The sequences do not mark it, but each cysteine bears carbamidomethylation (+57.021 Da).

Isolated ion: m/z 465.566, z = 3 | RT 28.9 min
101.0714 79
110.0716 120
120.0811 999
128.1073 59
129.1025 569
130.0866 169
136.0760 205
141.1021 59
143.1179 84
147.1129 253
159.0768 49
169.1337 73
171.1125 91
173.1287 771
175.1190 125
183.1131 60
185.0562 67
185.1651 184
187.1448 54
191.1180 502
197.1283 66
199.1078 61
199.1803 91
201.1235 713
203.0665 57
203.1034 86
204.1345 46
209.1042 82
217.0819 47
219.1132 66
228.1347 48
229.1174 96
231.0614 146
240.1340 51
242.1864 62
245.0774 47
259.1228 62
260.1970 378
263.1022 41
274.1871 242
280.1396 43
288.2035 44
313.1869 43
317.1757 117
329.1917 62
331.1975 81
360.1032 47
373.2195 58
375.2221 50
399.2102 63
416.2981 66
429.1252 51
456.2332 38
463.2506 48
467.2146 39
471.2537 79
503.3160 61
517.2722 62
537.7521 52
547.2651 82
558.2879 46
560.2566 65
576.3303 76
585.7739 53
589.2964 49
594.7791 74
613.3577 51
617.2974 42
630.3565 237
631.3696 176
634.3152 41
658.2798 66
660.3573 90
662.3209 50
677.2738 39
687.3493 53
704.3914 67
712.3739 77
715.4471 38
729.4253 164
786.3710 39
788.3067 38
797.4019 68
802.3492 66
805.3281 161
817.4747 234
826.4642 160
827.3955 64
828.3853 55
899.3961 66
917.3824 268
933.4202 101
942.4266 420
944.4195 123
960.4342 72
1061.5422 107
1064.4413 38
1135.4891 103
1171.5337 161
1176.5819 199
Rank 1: AFDDESVQKDIK, probability 99%
Mods: none | Elemental formula: C60H95N15O23 | Bonds covered: 9 of 11 | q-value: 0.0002 | Source protein: Hsp70 chaperone Ssb (SSB1, Q5A397) | Protein's organism: Candida albicans | Precursor neutral mass: 1393.676 Da | Order taken from the database: D4-E5, S6-V7
Fragment ions: 147.1129 [y(1)]; 260.1970 [y(2)]; 375.2221 [y(3)]; 503.3160 [y(4)]; 631.3696 [y(5)]; 817.4747 [y(7)]; 1061.5422 [y(9)]; 1176.5819 [y(10)]; 662.3209 [y(11)²⁺]; 219.1132 [b(2)]; 1135.4891 [b(10)]; 129.1025 [y(1)-H2O]; 130.0866 [y(1)-NH3]; 242.1864 [y(2)-H2O]; 613.3577 [y(5)-H2O]; 191.1180 [a(2)]; 360.1032 [int. DDE]; 471.2537 [int. VQKD]; 101.0714 [imm. Q]; 120.0811 [imm. F]

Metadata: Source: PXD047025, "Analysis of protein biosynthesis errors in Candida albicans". The sample material stems from Candida albicans. The sample: strain: T0; genotype: wild type; material: cells; medium: YPD; time: exponential phase (OD 1.0-1.5). Protease for the digest: trypsin. Acquired on Q Exactive.